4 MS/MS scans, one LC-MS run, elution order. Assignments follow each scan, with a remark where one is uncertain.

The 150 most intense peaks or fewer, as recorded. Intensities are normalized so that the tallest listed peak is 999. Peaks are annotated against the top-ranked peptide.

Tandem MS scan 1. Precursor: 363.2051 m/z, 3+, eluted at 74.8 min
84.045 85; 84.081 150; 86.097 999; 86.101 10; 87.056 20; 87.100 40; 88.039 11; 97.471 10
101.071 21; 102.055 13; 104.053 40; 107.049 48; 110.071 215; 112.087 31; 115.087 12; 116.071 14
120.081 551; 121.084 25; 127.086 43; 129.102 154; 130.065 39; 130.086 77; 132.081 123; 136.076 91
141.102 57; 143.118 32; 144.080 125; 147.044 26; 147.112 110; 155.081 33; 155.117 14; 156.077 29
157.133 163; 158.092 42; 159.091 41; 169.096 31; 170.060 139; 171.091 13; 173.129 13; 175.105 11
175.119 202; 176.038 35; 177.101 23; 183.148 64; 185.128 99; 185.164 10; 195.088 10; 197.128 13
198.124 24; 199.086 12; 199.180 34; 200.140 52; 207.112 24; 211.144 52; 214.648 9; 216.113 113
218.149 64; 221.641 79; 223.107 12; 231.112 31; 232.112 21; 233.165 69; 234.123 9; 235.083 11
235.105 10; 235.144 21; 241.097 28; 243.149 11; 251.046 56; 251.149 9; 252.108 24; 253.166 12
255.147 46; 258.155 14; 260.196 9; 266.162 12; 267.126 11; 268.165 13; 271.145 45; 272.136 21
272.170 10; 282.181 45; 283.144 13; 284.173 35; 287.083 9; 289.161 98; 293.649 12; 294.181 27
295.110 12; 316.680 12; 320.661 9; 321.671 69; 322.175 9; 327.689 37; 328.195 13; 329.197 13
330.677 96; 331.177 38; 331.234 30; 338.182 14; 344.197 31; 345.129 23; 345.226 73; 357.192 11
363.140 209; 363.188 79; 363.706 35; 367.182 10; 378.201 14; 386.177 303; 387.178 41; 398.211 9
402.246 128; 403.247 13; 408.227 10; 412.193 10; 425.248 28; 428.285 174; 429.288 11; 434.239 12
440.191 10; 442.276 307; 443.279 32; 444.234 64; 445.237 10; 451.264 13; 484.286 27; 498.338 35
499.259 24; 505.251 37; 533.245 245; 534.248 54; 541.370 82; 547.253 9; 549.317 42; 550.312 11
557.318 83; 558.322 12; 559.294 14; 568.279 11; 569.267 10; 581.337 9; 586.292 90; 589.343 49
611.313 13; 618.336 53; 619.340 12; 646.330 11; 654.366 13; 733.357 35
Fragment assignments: 86.097 imm L/I, 87.100 imm L/I isotope, 88.039 imm D, 112.087 imm R-NH3, 120.081 imm F, 121.084 imm F isotope, 158.092 y1-NH3, 175.119 y1, 221.641 y4 2+, 267.126 b4 2+, 268.165 int(IPG), 328.195 y3-NH3, 345.226 y3, 386.177 b3, 387.178 b3 isotope, 425.248 y4-NH3, 442.276 y4, 443.279 y4 isotope, 505.251 a4, 533.245 b4, 534.248 b4 isotope, 618.336 a5, 619.340 a5 isotope, 646.330 b5
Putative IDs: {"[Carbamidomethyl]-RGDFIPGLR": "toss-up, 50%", "RGD[Carbamidomethyl]FIPGLR": "long shot, 10%", "something else": "toss-up, 40%"}
The doubt is over which residue is modified.

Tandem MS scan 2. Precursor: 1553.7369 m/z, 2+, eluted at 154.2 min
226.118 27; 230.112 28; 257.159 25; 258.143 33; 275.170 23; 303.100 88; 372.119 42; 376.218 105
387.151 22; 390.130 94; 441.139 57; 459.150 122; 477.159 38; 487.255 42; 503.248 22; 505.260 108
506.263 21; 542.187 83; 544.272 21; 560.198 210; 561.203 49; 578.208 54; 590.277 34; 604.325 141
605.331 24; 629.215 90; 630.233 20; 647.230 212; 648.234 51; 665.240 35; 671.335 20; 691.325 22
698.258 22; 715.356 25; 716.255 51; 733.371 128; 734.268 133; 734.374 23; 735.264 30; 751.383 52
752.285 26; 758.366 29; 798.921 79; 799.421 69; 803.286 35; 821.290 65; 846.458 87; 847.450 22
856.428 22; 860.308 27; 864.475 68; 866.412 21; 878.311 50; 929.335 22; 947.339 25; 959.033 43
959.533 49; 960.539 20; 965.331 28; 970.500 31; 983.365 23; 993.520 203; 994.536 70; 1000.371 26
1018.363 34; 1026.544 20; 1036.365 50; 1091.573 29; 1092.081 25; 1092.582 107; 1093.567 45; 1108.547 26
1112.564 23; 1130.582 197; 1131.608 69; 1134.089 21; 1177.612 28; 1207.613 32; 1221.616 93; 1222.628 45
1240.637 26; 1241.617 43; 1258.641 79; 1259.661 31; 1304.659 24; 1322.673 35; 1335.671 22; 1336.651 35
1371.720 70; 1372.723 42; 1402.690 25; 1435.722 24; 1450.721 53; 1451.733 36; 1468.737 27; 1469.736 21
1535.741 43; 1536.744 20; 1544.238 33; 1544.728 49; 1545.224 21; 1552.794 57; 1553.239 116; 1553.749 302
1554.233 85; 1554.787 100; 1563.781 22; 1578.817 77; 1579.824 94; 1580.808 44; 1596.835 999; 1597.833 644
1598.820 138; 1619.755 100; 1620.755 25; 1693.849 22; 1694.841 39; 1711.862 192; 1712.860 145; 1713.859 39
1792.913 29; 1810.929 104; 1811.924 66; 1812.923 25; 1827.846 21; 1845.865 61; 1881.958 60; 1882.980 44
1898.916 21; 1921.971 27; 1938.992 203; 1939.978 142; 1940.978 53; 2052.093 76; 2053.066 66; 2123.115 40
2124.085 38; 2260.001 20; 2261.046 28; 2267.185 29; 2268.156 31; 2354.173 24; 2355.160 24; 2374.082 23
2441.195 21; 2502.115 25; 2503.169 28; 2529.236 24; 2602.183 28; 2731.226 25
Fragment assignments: 226.118 int(PQ), 230.112 int(TQ), 257.159 y2-H2O, 258.143 y2-NH3, 275.170 y2, 376.218 y3, 487.255 y4-H2O, 505.260 y4, 506.263 y4 isotope, 604.325 y5, 605.331 y5 isotope, 715.356 y6-H2O, 733.371 y6, 734.374 y6 isotope, 751.383 int(PQLQHF), 846.458 y7, 856.428 y14 2+, 993.520 y8, 1026.544 y18 2+, 1112.564 y9-H2O, 1130.582 y9, 1134.089 y21 2+, 1177.612 y22 2+, 1240.637 y10-H2O, 1241.617 y10-NH3, 1258.641 y10, 1371.720 y11, 1372.723 y11 isotope, 1578.817 y13-H2O, 1579.824 y13-NH3, 1596.835 y13, 1597.833 y13 isotope, 1693.849 y14-H2O, 1694.841 y14-NH3, 1711.862 y14, 1712.860 y14 isotope, 1713.859 y14 2nd isotope, 1792.913 y15-H2O, 1810.929 y15, 1811.924 y15 isotope, 1812.923 y15 2nd isotope, 1881.958 y16, 1921.971 y17-NH3, 1938.992 y17, 2052.093 y18, 2123.115 y19, 2261.046 b22, 2267.185 y21, 2354.173 y22, 2355.160 y22 isotope, 2441.195 y23, 2503.169 b24, 2602.183 b25, 2731.226 b26
Putative IDs: {"[Carbamyl]-MESSTSSSGSALGAVDPQLQHFIEVETQK": "likely, 65%", "something else": "long shot, 35%"}

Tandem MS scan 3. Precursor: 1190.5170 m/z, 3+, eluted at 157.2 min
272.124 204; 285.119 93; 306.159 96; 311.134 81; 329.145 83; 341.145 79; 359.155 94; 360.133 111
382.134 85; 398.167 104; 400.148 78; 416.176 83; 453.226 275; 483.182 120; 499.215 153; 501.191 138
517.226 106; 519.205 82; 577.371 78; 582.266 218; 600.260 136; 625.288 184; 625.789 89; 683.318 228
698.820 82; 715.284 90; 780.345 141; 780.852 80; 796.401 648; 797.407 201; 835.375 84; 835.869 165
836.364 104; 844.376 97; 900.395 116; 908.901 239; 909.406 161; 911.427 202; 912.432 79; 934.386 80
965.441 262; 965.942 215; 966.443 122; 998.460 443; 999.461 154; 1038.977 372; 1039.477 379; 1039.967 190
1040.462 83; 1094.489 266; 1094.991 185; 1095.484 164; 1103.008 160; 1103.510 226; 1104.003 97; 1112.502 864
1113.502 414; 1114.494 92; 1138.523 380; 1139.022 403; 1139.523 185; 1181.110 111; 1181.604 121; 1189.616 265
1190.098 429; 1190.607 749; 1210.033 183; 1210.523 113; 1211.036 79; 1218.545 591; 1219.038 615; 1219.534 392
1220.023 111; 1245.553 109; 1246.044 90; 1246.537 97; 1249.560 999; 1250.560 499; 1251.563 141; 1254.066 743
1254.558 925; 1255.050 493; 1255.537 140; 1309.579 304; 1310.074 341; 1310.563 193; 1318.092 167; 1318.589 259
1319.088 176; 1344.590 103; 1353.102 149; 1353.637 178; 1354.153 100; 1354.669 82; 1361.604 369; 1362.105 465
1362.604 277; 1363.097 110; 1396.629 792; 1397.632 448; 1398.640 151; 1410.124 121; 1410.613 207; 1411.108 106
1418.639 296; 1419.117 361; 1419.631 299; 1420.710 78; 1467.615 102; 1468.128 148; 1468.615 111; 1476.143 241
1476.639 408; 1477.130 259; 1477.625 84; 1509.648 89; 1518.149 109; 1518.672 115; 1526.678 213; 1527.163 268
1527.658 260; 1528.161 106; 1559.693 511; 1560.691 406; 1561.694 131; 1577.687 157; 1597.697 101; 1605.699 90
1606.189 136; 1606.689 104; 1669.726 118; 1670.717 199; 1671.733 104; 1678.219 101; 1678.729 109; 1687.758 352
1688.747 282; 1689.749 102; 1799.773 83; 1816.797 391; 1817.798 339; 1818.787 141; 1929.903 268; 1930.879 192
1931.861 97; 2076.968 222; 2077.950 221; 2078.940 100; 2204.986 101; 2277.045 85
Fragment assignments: 272.124 b3, 306.159 y2, 341.145 b4-H2O, 359.155 b4, 360.133 int(QAC[Carbamidomethyl]), 398.167 b5-H2O, 416.176 b5, 453.226 y3, 499.215 b6-H2O, 517.226 b6, 582.266 y4, 600.260 b7-H2O, 625.288 y10 2+, 625.789 y10 2+ isotope, 683.318 y5, 698.820 y11 2+, 715.284 b8-NH3, 780.345 y12 2+, 780.852 y12 2+ isotope, 796.401 y6, 797.407 y6 isotope, 835.375 y13-H2O 2+, 835.869 y13-NH3 2+, 836.364 y13-NH3 2+ isotope, 844.376 y13 2+, 900.395 y14-NH3 2+, 908.901 y14 2+, 909.406 y14 2+ isotope, 911.427 y7, 912.432 y7 isotope, 965.441 y15 2+, 965.942 y15 2+ isotope, 966.443 y15 2+ 2nd isotope, 998.460 y8, 999.461 y8 isotope, 1038.977 y16 2+, 1039.477 y16 2+ isotope, 1094.489 y9-H2O, 1095.484 y9-H2O isotope, 1103.008 y17 2+, 1103.510 y17 2+ isotope, 1104.003 y17 2+ 2nd isotope, 1112.502 y9, 1113.502 y9 isotope, 1138.523 y18 2+, 1139.022 y18 2+ isotope, 1139.523 y18 2+ 2nd isotope, 1210.033 y19-NH3 2+, 1218.545 y19 2+, 1219.038 y19 2+ isotope, 1219.534 y19 2+ 2nd isotope, 1245.553 y20-NH3 2+, 1246.044 y20-NH3 2+ isotope, 1246.537 y20-NH3 2+ 2nd isotope, 1249.560 y10, 1250.560 y10 isotope, 1251.563 y10 2nd isotope, 1254.066 y20 2+, 1254.558 y20 2+ isotope, 1255.050 y20 2+ 2nd isotope, 1309.579 y21-NH3 2+, 1310.074 y21-NH3 2+ isotope, 1318.092 y21 2+, 1318.589 y21 2+ isotope, 1319.088 y21 2+ 2nd isotope, 1353.102 y22-NH3 2+, 1361.604 y22 2+, 1362.105 y22 2+ isotope, 1362.604 y22 2+ 2nd isotope, 1363.097 y22 2+ 3rd isotope, 1396.629 y11, 1397.632 y11 isotope, 1398.640 y11 2nd isotope, 1410.124 y23-H2O 2+, 1419.117 y23 2+, 1467.615 y24-NH3 2+, 1468.128 y24-NH3 2+ isotope, 1476.143 y24 2+, 1476.639 y24 2+ isotope, 1477.130 y24 2+ 2nd isotope, 1477.625 y24 2+ 3rd isotope, 1518.149 y25-NH3 2+, 1526.678 y25 2+, 1559.693 y12, 1560.691 y12 isotope, 1561.694 y12 2nd isotope, 1605.699 y27 2+, 1606.189 y27 2+ isotope, 1606.689 y27 2+ 2nd isotope, 1669.726 y13-H2O, 1670.717 y13-NH3, 1671.733 y13-NH3 isotope, 1687.758 y13, 1688.747 y13 isotope, 1689.749 y13 2nd isotope, 1816.797 y14, 1817.798 y14 isotope, 1818.787 y14 2nd isotope, 2076.968 y16, 2204.986 y17
Putative IDs: {"DVGSGTTNN[Deamidated]SQAC[Carbamidomethyl]AQFLEQYFHNSDLTEFMR via the M+1 peak": "toss-up, 60%", "DVGSGTTN[Deamidated]NSQAC[Carbamidomethyl]AQFLEQYFHNSDLTEFMR via the M+1 peak": "long shot, 30%"}
Species: Mus musculus

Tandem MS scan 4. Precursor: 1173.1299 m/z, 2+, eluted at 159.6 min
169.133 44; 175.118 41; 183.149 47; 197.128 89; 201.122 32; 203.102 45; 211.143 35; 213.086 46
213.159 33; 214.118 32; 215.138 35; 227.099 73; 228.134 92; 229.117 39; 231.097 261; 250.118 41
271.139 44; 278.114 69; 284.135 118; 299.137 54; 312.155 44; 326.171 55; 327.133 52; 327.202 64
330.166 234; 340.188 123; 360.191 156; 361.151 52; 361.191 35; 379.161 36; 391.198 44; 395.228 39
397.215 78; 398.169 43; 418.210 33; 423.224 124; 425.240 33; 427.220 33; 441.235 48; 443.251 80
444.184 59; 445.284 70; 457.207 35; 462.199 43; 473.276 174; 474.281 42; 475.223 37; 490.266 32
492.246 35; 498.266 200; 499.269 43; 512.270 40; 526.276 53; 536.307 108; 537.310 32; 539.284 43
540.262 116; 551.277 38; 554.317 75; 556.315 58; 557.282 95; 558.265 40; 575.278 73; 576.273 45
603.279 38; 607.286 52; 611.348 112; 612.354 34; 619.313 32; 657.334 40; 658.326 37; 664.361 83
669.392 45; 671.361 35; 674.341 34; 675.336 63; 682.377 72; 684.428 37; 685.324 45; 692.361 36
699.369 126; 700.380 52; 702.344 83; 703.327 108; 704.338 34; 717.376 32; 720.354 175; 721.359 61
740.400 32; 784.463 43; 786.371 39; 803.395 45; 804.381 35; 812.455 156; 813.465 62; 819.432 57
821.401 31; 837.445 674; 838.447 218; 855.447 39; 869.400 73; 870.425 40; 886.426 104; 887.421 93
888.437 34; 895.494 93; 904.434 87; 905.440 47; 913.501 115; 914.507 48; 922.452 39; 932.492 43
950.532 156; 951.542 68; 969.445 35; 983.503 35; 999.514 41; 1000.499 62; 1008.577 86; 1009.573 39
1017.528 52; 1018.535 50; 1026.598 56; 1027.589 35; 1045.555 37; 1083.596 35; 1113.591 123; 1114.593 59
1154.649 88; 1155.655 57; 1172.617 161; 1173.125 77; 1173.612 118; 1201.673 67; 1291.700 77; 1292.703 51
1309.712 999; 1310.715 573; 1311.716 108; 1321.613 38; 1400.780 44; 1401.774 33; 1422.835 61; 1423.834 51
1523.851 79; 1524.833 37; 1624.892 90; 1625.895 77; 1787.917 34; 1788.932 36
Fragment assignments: 175.118 y1, 201.122 b2, 312.155 b3-H2O, 330.166 b3, 425.240 b4-H2O, 443.251 b4, 685.324 b6-NH3, 702.344 b6, 786.371 b7-NH3, 803.395 b7, 932.492 y7, 1523.851 y13-H2O, 1524.833 y13-NH3, 1624.892 y14-H2O, 1625.895 y14-H2O isotope
Putative IDs: {"ISEIQMTAPLKLSYTDKLHR via the M+1 peak": "long shot, 30%", "ISEIQ[Deamidated]MTAPLKLSYTDKLHR": "long shot, 30%", "something else": "toss-up, 40%"}
Deamidation and a 13C precursor both add about 1 Da.

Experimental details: Sample: Mus musculus. Sample conditions: genotype: wild type. Proteolysis: trypsin. The peptide ions were fragmented by HCD; the mass spectrometer was Q Exactive Plus.